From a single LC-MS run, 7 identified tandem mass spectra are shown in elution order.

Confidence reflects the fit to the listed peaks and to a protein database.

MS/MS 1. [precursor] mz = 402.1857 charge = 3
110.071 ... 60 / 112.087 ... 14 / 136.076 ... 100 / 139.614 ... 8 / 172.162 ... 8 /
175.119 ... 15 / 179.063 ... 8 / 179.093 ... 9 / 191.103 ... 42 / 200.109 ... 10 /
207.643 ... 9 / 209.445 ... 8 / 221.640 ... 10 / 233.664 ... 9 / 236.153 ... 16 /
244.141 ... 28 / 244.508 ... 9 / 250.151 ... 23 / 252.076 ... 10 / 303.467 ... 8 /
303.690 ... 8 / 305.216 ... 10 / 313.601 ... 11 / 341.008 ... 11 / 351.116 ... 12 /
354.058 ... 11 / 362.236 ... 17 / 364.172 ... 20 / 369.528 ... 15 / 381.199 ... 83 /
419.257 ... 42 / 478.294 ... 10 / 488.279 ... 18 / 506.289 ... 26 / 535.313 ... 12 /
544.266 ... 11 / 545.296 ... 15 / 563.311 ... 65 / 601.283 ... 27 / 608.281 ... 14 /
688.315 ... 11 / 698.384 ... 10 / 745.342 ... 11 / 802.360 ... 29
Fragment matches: 175.119 y1, 362.236 b1, 419.257 b2, 506.289 b3, 563.311 b4, 244.141 y2-H3PO4, 381.199 y3-H3PO4, 191.103 y3-H3PO4^2+, 544.266 y4-H3PO4, 601.283 y5-H3PO4, 688.315 y6-H3PO4, 745.342 y7-H3PO4, 488.279 b3-H2O, 545.296 b4-H2O, 478.294 a3, 535.313 a4, 369.528 precursor-H3PO4^3+, 110.071 imm(H), 112.087 imm(R-NH3), 136.076 imm(Y), 305.216 intact tag
Putative peptide: (tmtpro)-GGSGYHS(ph)R
How sure: 98%
Other contenders: none

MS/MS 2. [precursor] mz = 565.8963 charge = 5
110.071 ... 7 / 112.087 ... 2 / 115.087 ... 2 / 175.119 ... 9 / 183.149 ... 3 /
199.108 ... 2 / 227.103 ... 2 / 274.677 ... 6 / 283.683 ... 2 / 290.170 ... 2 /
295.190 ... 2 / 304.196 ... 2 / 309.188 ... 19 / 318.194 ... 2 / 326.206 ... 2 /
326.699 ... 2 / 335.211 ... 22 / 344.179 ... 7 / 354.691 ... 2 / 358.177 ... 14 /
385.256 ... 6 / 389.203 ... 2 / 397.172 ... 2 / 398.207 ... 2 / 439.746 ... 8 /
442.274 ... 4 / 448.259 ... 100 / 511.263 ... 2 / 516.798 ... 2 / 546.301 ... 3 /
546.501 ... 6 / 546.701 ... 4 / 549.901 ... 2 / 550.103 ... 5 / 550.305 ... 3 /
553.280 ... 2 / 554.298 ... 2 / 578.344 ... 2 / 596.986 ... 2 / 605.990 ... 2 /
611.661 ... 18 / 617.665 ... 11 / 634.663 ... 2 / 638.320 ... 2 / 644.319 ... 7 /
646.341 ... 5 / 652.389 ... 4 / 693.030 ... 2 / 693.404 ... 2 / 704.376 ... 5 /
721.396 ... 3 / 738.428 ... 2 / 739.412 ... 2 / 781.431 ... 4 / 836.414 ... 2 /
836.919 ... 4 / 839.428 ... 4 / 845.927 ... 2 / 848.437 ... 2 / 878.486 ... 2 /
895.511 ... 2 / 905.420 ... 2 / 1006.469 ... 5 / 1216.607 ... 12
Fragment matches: 175.119 y1, 385.256 y3, 335.211 y5^2+, 895.511 y7, 448.259 y7^2+, 554.298 y9^2+, 646.341 y11^2+, 704.376 y18^3+, 274.677 b2^2+, 358.177 b3^2+, 644.319 b14^3+, 652.389 y5-NH3, 326.699 y5-NH3^2+, 781.431 y6-NH3, 878.486 y7-NH3, 439.746 y7-NH3^2+, 309.188 b3-H3PO4^2+, 546.301 precursor-H3PO4^5+, 199.108 int PE-CO, 227.103 int PE, 397.172 int PSPD, 511.263 int PEQR, 721.396 int PEQRPL, 110.071 imm(H), 112.087 imm(R-NH3), 546.501 precursor-H3PO4^5+ isotope, 546.701 precursor-H3PO4^5+ 2nd isotope
Putative peptide: (tmtpro)-SRS(ph)PITTNHRPSPDPEQRPLR
How sure: 85%
Other contenders: another sequence or form, probability 15%

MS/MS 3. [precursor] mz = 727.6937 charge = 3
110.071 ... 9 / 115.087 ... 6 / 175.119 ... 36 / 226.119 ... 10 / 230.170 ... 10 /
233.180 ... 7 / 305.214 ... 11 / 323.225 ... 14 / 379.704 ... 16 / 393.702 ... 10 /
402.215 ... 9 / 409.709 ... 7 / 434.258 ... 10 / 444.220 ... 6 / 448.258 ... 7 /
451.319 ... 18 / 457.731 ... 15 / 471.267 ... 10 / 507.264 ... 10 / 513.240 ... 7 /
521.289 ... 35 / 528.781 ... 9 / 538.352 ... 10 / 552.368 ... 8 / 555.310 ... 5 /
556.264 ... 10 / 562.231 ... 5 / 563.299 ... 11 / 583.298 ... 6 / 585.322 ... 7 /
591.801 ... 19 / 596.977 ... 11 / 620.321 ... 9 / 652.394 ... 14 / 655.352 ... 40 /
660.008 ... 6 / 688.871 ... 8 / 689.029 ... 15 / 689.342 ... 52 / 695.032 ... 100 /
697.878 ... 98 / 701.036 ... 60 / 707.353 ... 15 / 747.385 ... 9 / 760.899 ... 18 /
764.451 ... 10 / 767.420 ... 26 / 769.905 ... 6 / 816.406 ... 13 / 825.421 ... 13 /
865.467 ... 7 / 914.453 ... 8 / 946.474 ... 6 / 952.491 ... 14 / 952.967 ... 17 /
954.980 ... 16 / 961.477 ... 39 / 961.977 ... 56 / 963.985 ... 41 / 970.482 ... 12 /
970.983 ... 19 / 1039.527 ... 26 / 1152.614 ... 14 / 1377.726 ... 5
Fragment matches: 175.119 y1, 471.267 y4, 655.352 y6, 528.781 y10^2+, 585.322 y11^2+, 697.878 y13^2+, 434.258 b1, 563.299 b2, 620.321 b3, 865.467 y8-NH3, 952.491 y9-NH3, 1039.527 y10-NH3, 1152.614 y11-NH3, 1377.726 y13-NH3, 688.871 y13-H2O^2+, 760.899 y15-H3PO4^2+, 825.421 y16-H3PO4^2+, 689.342 b4-H3PO4, 914.453 b6-H3PO4, 695.032 precursor-H3PO4^3+, 226.119 int PQ, 305.214 intact tag
Putative peptide: (tmtpro)-EEGS(ph)PQLSSARPSPAQR
How sure: 99%
Other contenders: none

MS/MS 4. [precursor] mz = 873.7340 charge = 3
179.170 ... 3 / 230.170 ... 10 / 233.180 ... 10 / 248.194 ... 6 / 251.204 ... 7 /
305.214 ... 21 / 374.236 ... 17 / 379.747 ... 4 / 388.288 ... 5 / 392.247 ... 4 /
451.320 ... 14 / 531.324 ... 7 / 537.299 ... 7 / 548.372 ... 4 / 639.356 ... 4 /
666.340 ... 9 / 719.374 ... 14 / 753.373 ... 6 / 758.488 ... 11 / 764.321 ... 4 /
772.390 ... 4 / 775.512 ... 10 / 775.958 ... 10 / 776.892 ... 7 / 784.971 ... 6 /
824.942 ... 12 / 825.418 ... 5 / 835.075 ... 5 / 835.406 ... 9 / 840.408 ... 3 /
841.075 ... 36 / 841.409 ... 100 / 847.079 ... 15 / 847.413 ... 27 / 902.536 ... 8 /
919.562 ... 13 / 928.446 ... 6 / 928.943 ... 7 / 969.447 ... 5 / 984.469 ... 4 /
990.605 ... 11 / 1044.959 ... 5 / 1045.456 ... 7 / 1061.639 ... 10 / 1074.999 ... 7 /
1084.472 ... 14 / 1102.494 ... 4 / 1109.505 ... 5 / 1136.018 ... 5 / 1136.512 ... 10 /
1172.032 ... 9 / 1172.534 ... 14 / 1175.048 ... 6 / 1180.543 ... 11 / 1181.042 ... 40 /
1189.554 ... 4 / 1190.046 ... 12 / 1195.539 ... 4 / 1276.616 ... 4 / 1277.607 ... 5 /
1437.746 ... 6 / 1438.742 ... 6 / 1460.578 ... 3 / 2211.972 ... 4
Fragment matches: 451.320 y1, 775.512 y4, 919.562 y6, 990.605 y7, 1061.639 y8, 531.324 y8^2+, 639.356 y10^2+, 1437.746 y11, 719.374 y11^2+, 776.892 y12^2+, 841.409 y13^2+, 928.446 y15^2+, 764.321 b3, 758.488 y4-NH3, 379.747 y4-NH3^2+, 902.536 y6-NH3, 537.299 b2-H3PO4, 666.340 b3-H3PO4, 753.373 b4-H3PO4, 840.408 b5-H3PO4, 969.447 b6-H3PO4, 1084.472 b7-H3PO4, 1460.578 b10-H3PO4, 841.075 precursor-H3PO4^3+, 305.214 intact tag, 928.943 y15^2+ isotope, 1438.742 y11 isotope
Putative peptide: (tmtpro)-S(ph)YESSEDC(cam)SEAAGSPARK(tmtpro)
How sure: 99%
Other contenders: none

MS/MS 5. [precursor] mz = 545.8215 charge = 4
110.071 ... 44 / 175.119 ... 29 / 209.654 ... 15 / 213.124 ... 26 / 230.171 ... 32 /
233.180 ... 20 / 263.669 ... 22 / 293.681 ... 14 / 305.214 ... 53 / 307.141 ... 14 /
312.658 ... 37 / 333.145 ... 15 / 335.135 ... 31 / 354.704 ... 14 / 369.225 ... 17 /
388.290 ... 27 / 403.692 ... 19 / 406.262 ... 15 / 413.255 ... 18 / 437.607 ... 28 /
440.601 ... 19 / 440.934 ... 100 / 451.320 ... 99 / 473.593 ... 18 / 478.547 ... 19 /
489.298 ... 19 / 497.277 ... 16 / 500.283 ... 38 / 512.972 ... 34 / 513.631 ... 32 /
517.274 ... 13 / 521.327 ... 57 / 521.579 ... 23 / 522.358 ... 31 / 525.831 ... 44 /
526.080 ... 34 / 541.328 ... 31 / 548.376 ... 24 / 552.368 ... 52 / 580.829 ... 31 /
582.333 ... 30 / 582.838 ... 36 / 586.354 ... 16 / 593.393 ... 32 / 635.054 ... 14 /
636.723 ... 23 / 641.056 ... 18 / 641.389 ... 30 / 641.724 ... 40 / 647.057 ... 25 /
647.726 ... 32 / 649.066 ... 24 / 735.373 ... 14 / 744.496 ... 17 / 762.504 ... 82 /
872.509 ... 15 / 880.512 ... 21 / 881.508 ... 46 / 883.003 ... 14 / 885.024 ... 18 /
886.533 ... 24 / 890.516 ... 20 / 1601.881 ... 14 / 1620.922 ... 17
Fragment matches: 451.320 y1, 552.368 y2, 762.504 y4, 406.262 b1, 541.328 b4^2+, 413.255 b5^3+, 473.593 b6^3+, 744.496 y4-H2O, 521.327 precursor-H3PO4^4+, 305.214 intact tag, 521.579 precursor-H3PO4^4+ isotope
Putative peptide: (tmtpro)-TK(tmtpro)QDRT(ph)PLTK(tmtpro)
How sure: 99%
Other contenders: none

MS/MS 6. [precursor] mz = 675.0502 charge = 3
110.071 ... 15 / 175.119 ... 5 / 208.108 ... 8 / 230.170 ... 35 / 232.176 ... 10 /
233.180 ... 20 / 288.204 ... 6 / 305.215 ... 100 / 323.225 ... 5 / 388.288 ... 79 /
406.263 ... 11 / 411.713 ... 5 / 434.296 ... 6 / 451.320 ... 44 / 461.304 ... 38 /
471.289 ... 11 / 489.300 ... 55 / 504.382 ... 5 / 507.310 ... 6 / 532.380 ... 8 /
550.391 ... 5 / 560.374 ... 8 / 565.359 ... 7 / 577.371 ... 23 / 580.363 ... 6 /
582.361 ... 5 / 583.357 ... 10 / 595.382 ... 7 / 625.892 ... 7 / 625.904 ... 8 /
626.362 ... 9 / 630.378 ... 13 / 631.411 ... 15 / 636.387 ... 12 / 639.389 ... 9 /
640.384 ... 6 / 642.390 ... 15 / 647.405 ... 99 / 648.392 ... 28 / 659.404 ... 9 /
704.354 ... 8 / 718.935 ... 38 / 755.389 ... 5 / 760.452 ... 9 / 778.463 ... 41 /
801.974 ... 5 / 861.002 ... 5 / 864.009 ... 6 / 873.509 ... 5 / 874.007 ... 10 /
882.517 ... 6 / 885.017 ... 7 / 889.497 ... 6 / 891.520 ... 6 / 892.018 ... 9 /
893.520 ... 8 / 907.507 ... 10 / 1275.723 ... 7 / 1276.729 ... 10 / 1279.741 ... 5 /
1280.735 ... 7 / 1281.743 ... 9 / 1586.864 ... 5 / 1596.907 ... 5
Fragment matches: 451.320 y1, 580.363 y2, 778.463 y4, 907.507 y5, 718.935 y7^2+, 406.263 b1, 434.296 y1-NH3, 760.452 y4-H2O, 889.497 y5-H2O, 489.300 b2-H3PO4, 642.390 precursor-H3PO4^3+, 659.404 int PK(tmtpro)E, 305.215 intact tag
Putative peptide: (tmtpro)-TT(ph)PK(tmtpro)EPTEK(tmtpro)
How sure: 98%
Other contenders: none

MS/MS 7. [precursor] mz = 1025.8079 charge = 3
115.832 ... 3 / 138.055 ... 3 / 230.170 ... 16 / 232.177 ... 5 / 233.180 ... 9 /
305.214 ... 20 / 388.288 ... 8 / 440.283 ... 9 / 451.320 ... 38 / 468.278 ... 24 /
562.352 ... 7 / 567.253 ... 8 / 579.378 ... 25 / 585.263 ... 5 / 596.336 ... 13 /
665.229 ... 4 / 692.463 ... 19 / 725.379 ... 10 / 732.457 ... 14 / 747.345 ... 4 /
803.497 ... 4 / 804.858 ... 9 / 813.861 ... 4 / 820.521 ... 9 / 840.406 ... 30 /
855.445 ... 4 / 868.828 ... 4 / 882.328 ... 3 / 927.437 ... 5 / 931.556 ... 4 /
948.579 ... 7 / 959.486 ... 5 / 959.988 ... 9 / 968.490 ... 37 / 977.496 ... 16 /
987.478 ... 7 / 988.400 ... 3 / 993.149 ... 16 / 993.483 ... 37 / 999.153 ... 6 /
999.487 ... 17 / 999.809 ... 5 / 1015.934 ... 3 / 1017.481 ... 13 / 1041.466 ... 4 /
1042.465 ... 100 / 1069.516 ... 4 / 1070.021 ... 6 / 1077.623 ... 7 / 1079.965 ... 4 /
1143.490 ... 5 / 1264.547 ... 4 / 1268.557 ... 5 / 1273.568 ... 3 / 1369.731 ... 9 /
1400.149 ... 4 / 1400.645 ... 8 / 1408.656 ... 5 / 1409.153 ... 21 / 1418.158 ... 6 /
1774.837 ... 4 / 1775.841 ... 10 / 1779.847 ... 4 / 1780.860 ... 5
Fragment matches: 451.320 y1, 579.378 y2, 692.463 y3, 820.521 y4, 948.579 y5, 1077.623 y6, 1369.731 y8, 1017.481 y13^2+, 468.278 b1, 596.336 b2, 725.379 b3, 840.406 b4, 927.437 b5, 1042.465 b6, 1268.557 b8, 562.352 y2-NH3, 803.497 y4-NH3, 931.556 y5-NH3, 855.445 y11-H3PO4^2+, 968.490 y13-H3PO4^2+, 1069.516 y15-H3PO4^2+, 747.345 b10-H3PO4^2+, 804.858 b11-H3PO4^2+, 1143.490 b16-H3PO4^2+, 440.283 a1, 993.149 precursor-H3PO4^3+, 665.229 int PERS(ph)D, 305.214 intact tag, 993.483 precursor-H3PO4^3+ isotope, 1070.021 y15-H3PO4^2+ isotope
Putative peptide: (tmtpro)-YQEDSDPERS(ph)DYEEQQLQK(tmtpro)
How sure: 99%
Other contenders: none

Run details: The sample under study is from Homo sapiens. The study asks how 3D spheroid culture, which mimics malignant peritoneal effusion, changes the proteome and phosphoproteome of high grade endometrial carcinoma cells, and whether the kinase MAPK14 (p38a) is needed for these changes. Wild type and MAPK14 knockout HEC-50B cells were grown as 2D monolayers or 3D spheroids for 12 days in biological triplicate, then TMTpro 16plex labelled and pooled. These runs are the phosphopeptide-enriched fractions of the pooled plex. The sample: strain: HEC-50B; material: cells; time: 12 days culture; extract: phosphopeptides (Fe-NTA enrichment); mixed conditions: wild type and MAPK14 knockout, 2D monolayer and 3D spheroid; fraction: 4. Proteins were proteolysed with trypsin. Fragmentation by HCD; spectra measured on Orbitrap Exploris 480.